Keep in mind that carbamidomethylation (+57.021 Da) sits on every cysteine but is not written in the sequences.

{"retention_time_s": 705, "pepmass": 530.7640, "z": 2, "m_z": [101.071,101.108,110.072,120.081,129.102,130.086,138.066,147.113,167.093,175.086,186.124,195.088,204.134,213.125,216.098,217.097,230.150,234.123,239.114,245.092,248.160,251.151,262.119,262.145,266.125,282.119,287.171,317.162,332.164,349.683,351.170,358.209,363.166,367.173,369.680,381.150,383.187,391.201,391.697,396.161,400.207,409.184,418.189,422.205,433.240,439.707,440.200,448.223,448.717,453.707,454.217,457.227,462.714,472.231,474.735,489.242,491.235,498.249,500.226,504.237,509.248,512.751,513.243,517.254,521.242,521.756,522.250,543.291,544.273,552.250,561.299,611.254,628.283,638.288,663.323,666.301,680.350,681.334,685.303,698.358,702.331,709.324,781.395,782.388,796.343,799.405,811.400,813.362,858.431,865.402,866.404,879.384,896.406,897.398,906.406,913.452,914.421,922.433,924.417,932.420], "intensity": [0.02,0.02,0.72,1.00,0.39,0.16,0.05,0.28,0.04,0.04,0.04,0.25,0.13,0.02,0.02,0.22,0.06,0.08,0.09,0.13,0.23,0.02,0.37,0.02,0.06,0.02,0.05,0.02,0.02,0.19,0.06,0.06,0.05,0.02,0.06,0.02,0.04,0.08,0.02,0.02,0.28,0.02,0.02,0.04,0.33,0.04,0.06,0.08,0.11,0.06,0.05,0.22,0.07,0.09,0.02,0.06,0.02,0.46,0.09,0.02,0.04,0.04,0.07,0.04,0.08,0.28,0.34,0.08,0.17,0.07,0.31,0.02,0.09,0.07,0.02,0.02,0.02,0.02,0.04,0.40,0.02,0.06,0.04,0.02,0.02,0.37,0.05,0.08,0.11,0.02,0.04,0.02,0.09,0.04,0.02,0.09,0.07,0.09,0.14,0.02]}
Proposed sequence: FNTHQGQTK, near certain
Mods: none
Molecular formula: C45H69N15O15
Calculated monoisotopic mass: 1059.5098 Da
Mass error: +3.5 ppm
Bond coverage: 8 of 8
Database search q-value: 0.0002
Protein: Diphosphomevalonate decarboxylase (Mvd, Q99JF5)
Stretches of unproven order: none
Matched peaks: imm(F) = 120.08, imm(H) = 110.07, y6 = 698.36, y1-H2O = 129.10, b2 = 262.12, y7 = 799.41, prec-NH3 2+ = 522.25, y4 = 433.24, y5 = 561.30, y1 = 147.11, y7 2+ = 400.21, prec-H2O 2+ = 521.76, y2 = 248.16, y8 2+ = 457.23, y6 2+ = 349.68, y5-NH3 = 544.27, y1-NH3 = 130.09, b2-NH3 = 245.09, y8-NH3 2+ = 448.72, y8 = 913.45, a4 = 472.23, internal TH = 239.11, b4 = 500.23, b5 = 628.28, b8-H2O = 896.41, y7-H2O 2+ = 391.20, y5-H2O = 543.29, b7 = 813.36, y8-H2O 2+ = 448.22, a2 = 234.12, y3-H2O = 358.21, y2-H2O = 230.15, internal HQ = 266.13, b3 = 363.17, y7-H2O = 781.40, b6 = 685.30, internal THQ = 367.17, internal NT = 216.10, y6-H2O = 680.35, y7-NH3 2+ = 391.70, y6-NH3 = 681.33, imm(K) = 101.11, b7-NH3 = 796.34, imm(Q) = 101.07, b5-NH3 = 611.25
Probable second peptide in the scan: HGSNLEAM(+15.99)GK, 2+, precursor 530.25. Ions: b2 = 195.09, y2 = 204.13, b3 = 282.12, y3 = 351.17, b4 = 396.16, y4 = 422.21, b5 = 509.25, b6 = 638.29, b7 = 709.32, y9 = 922.43

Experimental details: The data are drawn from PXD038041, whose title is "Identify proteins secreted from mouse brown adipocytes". The sample material stems from Mus musculus. Conditions of this sample: strain: immortalized brown preadipocytes; material: conditioned medium of differentiated brown adipocytes; medium: serum-free medium, 24 h; extract: 3-kDa concentrated secreted proteins, in-gel tryptic digest. The digest was prepared with trypsin. Spectrometer: Q Exactive.